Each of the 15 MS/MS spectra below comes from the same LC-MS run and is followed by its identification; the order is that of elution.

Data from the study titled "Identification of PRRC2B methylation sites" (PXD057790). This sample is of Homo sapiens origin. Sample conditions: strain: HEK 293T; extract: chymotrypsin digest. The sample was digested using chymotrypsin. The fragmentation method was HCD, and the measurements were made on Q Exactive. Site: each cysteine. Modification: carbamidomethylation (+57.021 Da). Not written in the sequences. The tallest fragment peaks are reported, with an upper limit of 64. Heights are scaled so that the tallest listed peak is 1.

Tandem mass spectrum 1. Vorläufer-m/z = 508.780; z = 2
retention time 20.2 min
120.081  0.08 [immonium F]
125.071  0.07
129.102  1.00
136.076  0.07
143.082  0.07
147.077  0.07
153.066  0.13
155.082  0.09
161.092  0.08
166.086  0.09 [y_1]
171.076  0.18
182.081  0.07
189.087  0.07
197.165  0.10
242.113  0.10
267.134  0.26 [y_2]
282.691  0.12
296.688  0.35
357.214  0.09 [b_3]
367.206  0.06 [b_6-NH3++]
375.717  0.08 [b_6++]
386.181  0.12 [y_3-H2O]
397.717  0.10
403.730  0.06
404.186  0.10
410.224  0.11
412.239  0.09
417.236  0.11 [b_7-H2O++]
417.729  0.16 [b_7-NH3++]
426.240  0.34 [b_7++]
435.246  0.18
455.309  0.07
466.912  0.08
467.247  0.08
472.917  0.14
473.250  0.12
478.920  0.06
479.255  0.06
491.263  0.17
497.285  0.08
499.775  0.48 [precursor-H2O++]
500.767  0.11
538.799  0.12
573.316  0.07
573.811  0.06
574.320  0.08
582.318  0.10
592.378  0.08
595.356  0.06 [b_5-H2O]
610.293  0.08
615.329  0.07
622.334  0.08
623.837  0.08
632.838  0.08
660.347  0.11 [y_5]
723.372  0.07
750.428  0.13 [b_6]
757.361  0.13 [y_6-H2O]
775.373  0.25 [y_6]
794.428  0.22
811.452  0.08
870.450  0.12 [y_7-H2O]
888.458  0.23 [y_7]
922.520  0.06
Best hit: KLDKQHTF (99%)
Calculated monoisotopic mass: 1015.5451 Da
Protein's organism: Homo sapiens

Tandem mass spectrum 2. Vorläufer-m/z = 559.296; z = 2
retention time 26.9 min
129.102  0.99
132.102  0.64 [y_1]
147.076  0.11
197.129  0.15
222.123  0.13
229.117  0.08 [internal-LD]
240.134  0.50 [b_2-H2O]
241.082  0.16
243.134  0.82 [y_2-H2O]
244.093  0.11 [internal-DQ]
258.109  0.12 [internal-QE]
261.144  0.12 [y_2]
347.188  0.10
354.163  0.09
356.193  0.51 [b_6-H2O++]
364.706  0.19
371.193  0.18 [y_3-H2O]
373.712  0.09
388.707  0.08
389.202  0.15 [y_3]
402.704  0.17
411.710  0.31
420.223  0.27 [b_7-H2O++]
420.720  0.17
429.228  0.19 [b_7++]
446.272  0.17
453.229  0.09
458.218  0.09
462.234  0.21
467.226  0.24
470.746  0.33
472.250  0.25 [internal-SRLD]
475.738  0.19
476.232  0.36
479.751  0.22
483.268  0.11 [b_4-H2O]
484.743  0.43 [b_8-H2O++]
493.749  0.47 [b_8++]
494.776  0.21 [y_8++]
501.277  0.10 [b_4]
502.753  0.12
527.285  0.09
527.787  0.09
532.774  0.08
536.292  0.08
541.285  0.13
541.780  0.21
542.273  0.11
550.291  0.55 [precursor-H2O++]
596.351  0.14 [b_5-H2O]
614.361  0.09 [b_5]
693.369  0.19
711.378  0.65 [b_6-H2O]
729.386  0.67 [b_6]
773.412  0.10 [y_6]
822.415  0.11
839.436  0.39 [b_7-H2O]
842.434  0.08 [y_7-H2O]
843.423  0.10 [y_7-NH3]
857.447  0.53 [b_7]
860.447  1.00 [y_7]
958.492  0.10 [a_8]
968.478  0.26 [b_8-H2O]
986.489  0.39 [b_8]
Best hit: EKSRLDQEL (99%)
Calculated monoisotopic mass: 1116.5775 Da
Protein's organism: Homo sapiens

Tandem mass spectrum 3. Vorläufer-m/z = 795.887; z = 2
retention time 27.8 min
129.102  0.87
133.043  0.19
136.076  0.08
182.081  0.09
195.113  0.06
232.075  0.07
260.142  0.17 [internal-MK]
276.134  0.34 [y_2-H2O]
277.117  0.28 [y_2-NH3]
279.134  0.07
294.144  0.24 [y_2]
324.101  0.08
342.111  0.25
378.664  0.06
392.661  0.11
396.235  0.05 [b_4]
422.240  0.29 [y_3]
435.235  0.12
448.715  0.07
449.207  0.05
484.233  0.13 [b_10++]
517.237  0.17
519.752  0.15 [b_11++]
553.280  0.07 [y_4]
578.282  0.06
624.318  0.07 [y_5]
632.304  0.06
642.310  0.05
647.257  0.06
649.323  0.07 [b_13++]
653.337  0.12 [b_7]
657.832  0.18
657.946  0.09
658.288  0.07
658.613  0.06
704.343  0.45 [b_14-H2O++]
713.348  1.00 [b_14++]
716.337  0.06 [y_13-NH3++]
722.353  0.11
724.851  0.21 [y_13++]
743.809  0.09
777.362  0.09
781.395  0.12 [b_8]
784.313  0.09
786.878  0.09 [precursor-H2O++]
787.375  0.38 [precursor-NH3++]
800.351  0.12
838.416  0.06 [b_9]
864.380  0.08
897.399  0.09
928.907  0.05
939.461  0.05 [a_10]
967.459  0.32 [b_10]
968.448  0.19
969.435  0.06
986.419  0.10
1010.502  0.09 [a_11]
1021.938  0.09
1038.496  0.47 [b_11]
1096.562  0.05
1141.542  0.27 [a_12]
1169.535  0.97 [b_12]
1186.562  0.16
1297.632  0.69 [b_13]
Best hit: AAPRAGEQGEAMKQF (99%)
Calculated monoisotopic mass: 1589.7620 Da
Protein's organism: Homo sapiens

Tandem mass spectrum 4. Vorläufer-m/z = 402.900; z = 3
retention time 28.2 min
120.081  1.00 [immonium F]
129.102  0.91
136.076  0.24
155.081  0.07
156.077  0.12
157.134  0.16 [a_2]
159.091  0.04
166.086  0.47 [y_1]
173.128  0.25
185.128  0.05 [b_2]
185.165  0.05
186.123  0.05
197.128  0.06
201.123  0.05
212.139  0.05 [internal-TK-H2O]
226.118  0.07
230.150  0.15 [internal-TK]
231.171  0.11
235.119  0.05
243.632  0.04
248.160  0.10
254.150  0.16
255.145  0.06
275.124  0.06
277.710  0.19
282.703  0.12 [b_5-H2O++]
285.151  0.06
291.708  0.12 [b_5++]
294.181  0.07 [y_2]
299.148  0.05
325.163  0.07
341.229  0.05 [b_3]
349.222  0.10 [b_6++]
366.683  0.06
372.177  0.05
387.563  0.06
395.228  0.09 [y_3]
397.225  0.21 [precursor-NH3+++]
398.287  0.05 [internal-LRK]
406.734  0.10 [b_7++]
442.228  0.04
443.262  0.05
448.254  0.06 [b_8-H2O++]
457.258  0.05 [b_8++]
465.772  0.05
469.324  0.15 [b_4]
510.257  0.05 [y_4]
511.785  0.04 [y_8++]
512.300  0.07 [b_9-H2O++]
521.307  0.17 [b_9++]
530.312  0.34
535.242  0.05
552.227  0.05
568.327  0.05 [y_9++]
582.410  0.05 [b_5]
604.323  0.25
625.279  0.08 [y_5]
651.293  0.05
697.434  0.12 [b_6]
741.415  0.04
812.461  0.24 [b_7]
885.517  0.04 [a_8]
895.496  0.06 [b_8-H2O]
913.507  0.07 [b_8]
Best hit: ALRKLDDTKF (99%)
Calculated monoisotopic mass: 1205.6768 Da
Protein's organism: Homo sapiens

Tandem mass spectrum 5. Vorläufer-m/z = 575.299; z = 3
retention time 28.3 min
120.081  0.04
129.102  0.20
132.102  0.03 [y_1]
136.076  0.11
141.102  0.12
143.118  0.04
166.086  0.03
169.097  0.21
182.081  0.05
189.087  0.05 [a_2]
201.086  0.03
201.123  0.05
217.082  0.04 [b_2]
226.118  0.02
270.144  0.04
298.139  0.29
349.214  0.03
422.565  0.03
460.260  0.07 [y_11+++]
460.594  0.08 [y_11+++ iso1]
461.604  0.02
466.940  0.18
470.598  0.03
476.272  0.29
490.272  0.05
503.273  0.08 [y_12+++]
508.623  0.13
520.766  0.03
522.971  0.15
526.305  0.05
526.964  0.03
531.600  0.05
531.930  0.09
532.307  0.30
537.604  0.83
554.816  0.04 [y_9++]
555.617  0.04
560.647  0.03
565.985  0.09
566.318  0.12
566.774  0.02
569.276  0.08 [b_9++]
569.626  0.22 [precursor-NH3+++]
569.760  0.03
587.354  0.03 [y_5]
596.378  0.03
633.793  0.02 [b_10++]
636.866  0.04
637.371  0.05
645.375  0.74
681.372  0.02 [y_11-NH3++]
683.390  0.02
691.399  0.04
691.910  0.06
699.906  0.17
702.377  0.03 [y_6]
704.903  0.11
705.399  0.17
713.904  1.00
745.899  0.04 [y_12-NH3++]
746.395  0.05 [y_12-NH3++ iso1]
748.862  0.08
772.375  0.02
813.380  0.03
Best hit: SEENRHLRDEGLRL (90%)
Calculated monoisotopic mass: 1722.8761 Da
Protein's organism: Homo sapiens

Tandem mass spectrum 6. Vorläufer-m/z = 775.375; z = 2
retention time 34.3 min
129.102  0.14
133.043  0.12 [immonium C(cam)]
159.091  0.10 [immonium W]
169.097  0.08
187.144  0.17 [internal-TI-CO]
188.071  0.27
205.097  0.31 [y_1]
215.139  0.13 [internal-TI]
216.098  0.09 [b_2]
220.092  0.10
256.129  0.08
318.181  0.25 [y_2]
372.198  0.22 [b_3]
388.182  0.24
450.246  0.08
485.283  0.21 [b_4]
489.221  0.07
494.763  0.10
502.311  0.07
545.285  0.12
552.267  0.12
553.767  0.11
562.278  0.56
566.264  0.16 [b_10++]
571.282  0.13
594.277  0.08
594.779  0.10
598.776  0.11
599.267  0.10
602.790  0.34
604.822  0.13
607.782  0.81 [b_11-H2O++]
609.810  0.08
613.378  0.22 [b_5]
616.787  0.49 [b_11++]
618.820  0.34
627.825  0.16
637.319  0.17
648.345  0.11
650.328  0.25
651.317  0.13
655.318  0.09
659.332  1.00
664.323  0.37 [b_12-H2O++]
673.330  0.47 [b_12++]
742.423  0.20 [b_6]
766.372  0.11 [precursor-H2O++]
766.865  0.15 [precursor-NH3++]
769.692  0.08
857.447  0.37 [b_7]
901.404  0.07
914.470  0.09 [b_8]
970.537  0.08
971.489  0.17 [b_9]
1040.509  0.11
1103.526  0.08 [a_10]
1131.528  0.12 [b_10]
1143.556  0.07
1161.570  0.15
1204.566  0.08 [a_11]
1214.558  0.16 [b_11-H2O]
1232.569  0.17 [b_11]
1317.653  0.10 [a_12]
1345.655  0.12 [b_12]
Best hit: NTRLKEDGGCTIW (99%)
Calculated monoisotopic mass: 1548.7355 Da
Protein's organism: Homo sapiens

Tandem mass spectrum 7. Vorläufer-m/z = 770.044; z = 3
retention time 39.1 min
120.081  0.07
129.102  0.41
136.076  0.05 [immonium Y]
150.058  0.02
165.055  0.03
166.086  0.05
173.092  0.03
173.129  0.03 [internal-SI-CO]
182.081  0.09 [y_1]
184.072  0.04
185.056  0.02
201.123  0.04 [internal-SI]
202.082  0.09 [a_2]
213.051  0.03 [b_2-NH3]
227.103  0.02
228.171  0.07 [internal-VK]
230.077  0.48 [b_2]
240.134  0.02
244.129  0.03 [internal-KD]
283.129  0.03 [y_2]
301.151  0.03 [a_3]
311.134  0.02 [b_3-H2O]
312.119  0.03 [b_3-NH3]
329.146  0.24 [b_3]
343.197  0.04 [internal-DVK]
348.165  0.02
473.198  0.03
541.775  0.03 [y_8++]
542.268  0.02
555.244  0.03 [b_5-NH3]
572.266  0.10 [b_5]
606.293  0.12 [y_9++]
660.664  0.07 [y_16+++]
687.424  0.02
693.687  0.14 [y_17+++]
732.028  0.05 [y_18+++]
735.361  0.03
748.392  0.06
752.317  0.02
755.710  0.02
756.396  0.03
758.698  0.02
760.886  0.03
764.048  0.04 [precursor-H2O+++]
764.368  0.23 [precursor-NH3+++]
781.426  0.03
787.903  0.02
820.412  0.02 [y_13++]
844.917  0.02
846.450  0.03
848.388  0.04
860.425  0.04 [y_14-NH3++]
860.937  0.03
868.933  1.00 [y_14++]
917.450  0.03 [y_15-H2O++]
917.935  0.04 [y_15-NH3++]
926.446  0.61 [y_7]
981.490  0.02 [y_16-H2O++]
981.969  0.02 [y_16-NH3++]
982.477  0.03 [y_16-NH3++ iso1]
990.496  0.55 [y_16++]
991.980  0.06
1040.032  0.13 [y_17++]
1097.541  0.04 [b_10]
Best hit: NDVKDPVSIEERARWTETY (99%)
Calculated monoisotopic mass: 2307.1131 Da
Protein's organism: Homo sapiens

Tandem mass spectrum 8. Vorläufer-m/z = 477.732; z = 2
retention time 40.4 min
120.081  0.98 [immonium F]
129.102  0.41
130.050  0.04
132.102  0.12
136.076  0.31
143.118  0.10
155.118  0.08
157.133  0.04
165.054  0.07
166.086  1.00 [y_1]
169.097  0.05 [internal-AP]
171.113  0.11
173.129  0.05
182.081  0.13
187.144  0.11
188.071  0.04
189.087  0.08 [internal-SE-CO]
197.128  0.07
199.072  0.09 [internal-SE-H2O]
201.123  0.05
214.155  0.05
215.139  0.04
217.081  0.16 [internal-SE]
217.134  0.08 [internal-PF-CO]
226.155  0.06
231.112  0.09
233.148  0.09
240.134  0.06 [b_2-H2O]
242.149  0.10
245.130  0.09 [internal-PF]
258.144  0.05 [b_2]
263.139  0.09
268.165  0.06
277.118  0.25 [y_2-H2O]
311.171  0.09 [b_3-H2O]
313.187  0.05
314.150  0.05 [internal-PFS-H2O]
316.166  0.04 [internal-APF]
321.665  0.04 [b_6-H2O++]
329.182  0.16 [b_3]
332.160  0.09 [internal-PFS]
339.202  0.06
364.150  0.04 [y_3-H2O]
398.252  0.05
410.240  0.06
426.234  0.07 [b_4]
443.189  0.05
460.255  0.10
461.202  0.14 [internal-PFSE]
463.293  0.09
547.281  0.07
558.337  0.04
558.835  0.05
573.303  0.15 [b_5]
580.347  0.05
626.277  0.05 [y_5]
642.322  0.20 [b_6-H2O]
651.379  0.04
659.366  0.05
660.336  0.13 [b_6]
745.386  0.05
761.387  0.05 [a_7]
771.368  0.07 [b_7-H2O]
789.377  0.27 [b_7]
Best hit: KEAPFSEF (99%)
Calculated monoisotopic mass: 953.4494 Da
Protein's organism: Homo sapiens

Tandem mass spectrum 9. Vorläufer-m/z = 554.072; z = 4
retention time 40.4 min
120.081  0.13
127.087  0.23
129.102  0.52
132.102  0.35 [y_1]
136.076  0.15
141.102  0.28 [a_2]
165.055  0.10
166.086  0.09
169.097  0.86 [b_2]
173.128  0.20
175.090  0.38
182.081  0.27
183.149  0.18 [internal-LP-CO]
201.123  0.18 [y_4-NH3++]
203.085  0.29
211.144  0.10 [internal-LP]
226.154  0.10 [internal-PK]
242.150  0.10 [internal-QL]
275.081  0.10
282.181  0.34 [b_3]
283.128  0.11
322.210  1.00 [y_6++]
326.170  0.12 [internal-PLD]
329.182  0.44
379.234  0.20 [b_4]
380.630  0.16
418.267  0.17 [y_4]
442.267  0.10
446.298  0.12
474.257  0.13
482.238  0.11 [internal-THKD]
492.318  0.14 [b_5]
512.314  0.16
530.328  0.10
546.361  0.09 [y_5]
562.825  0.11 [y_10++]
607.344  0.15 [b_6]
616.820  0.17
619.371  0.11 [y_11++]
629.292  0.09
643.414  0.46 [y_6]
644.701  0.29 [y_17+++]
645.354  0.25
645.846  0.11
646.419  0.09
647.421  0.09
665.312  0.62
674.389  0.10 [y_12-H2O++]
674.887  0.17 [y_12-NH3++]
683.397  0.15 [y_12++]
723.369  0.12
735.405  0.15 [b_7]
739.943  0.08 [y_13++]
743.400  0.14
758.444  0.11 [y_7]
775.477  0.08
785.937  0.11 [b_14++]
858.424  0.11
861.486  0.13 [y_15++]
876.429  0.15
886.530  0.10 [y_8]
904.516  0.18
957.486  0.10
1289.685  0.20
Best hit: PALPLDQLQITHKDPKTGKL (99%)
Calculated monoisotopic mass: 2212.2580 Da
Protein's organism: Homo sapiens

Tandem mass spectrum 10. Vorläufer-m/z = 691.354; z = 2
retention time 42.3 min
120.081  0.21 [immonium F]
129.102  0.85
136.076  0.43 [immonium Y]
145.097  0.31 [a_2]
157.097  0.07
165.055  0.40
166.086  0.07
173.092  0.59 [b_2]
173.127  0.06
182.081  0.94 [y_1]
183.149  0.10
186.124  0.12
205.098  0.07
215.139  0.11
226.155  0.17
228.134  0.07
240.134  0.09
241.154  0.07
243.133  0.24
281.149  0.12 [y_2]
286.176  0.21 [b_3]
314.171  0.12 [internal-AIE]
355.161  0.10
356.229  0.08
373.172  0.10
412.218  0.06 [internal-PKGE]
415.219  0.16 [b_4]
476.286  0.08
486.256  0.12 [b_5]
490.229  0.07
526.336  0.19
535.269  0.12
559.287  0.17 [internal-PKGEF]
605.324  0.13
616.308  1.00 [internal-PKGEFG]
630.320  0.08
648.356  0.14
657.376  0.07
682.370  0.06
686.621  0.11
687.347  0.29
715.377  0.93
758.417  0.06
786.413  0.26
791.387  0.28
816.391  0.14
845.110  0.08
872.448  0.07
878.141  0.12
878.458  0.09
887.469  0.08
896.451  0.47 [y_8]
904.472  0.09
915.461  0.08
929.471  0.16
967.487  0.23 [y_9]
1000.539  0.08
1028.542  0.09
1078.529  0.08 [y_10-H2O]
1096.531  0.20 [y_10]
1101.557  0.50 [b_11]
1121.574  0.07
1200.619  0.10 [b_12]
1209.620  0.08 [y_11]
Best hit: TAIEAPKGEFGVY (99%)
Calculated monoisotopic mass: 1380.6925 Da
Protein's organism: Homo sapiens
Probable co-eluting peptide: KVEDKEKELEKIKQELGEESTRL (4+, m/z 690.38): 476.286 -> y_4 | 605.324 -> y_5 | 791.387 -> y_7 | 904.472 -> y_8

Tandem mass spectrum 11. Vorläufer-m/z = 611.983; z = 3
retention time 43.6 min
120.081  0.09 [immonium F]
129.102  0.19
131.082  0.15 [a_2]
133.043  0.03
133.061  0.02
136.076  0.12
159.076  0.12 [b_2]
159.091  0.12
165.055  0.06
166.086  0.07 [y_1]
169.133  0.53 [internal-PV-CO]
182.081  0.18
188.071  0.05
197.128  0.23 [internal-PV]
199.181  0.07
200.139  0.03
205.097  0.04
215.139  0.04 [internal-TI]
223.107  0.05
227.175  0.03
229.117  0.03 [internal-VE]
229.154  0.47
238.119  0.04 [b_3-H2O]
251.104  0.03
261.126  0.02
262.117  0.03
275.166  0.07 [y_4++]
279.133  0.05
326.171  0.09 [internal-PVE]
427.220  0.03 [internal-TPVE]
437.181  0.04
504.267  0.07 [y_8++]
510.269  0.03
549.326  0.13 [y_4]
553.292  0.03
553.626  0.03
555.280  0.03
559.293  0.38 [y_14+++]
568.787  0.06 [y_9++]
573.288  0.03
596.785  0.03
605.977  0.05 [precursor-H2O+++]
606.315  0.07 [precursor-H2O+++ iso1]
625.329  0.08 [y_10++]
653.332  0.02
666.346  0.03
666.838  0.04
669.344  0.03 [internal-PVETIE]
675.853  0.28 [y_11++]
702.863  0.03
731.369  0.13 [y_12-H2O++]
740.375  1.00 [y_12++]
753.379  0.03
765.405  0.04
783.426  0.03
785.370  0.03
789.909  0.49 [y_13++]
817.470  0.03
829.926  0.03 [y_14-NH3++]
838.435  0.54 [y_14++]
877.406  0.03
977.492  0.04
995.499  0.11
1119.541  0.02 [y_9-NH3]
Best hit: GTPVETIELTEDRRAF (99%)
Calculated monoisotopic mass: 1832.9268 Da
Protein's organism: Homo sapiens

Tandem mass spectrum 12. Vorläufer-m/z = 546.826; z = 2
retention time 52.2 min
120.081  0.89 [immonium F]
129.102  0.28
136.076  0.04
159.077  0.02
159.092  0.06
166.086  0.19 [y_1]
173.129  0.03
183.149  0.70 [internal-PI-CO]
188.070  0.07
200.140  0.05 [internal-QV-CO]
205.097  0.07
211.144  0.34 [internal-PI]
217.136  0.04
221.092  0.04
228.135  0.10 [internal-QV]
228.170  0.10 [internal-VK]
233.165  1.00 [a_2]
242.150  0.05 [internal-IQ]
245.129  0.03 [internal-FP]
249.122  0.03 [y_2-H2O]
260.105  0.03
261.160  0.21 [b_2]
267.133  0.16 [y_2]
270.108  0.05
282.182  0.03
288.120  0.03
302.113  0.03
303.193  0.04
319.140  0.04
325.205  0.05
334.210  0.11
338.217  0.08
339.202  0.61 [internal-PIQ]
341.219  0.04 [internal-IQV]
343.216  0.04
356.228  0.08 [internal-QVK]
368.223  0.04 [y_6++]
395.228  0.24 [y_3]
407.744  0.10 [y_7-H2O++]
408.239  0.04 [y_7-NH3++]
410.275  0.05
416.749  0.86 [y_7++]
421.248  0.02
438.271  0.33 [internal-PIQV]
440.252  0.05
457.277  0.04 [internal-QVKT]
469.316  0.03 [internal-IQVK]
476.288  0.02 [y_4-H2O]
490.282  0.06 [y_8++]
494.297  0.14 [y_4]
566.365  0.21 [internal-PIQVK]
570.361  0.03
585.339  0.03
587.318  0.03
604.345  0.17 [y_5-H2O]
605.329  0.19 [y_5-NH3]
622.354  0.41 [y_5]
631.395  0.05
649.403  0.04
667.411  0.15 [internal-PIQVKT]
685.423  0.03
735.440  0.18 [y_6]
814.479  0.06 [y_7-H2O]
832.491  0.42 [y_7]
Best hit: LFPIQVKTF (99%)
Calculated monoisotopic mass: 1091.6379 Da
Protein's organism: Homo sapiens

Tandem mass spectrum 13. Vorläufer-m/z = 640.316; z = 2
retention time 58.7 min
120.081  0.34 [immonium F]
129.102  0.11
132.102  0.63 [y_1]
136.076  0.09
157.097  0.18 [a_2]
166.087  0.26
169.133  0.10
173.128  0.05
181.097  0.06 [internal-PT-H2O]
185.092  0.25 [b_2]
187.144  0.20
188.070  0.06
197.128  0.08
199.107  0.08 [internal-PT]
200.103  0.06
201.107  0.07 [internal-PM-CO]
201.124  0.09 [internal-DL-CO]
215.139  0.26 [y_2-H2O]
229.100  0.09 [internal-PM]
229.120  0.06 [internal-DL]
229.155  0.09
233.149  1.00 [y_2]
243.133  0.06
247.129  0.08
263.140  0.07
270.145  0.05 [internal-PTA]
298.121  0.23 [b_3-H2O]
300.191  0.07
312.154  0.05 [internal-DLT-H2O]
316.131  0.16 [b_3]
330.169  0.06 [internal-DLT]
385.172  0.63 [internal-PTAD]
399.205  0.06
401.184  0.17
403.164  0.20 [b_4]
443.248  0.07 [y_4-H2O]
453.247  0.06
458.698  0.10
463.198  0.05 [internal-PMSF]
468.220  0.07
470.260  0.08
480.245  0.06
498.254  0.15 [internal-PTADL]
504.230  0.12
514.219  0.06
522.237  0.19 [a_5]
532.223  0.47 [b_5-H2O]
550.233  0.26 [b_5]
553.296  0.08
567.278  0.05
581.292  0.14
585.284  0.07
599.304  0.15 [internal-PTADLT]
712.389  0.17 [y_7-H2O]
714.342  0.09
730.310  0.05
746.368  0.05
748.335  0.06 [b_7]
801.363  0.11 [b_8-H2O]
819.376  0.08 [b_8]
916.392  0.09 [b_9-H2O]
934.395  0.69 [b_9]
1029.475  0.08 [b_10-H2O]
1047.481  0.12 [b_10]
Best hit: SPMSFPTADLTL (99%)
Calculated monoisotopic mass: 1278.6166 Da
Protein's organism: Homo sapiens

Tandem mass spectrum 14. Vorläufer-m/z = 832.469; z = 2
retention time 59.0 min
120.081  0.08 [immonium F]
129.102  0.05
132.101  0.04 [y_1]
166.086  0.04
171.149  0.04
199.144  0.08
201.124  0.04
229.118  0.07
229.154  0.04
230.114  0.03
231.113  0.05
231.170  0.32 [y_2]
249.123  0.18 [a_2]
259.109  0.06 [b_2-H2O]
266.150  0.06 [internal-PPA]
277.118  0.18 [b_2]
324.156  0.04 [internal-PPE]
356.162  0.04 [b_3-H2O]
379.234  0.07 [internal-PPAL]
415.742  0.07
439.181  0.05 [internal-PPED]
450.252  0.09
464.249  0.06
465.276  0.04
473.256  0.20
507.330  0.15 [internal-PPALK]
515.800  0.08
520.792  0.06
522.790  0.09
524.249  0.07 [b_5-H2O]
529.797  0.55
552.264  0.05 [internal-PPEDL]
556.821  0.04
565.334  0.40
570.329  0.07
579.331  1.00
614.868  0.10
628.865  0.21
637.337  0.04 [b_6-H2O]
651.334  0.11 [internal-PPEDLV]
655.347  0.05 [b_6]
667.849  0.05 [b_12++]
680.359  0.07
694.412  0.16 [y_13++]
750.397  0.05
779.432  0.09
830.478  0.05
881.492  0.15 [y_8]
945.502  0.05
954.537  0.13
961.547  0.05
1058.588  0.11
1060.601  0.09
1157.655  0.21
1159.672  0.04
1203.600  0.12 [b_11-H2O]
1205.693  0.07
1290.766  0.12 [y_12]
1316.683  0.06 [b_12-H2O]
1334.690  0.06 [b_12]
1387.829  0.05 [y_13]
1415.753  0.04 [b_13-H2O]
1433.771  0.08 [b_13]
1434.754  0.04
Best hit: EFPPALKPPEDLVVL (99%)
Calculated monoisotopic mass: 1662.9233 Da
Protein's organism: Homo sapiens

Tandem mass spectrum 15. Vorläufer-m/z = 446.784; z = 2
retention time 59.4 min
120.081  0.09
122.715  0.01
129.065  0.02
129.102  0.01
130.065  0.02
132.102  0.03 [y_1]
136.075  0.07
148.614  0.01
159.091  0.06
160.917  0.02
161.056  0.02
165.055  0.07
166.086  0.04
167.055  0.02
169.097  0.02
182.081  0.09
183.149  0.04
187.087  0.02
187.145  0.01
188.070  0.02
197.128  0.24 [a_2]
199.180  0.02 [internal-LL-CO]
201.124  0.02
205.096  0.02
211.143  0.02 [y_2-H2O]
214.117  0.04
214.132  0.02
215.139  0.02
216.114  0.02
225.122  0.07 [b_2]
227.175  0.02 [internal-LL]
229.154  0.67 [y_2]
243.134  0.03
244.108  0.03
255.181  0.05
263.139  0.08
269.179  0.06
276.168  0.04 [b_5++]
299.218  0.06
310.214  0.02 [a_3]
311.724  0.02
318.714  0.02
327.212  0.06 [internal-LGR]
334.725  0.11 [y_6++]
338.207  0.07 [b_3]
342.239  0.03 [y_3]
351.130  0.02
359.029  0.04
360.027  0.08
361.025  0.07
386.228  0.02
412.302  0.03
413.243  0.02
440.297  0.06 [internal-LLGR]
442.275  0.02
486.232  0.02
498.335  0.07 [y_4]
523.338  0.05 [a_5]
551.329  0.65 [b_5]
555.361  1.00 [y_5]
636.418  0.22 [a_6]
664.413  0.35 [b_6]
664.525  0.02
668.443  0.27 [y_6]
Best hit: (-17.03)-QLLGRLPL (99%)
Calculated monoisotopic mass: 891.5542 Da
Protein's organism: Homo sapiens